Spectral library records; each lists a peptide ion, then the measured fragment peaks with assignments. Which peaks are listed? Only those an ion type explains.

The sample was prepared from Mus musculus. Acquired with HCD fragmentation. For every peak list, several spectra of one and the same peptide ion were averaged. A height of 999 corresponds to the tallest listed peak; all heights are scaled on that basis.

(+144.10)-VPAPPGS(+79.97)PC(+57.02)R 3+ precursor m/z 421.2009
145.109	33	intact tag
175.120	34	y1
216.183	32	a1
216.606	35	y3^2
244.178	121	b1
251.115	30	y4-H3PO4^2
328.153	30	y6-H3PO4^2
335.152	14	y2
341.229	19	b2
376.680	100	y7-H3PO4^2
377.176	53	y7-H3PO4^2+i
384.273	58	a3
412.268	999	b3
425.668	73	y7^2
432.203	147	y3
501.224	40	y4-H3PO4
509.318	15	b4
558.247	236	y5-H3PO4
655.299	585	y6-H3PO4
753.276	109	y6
ID confidence: firm, 99%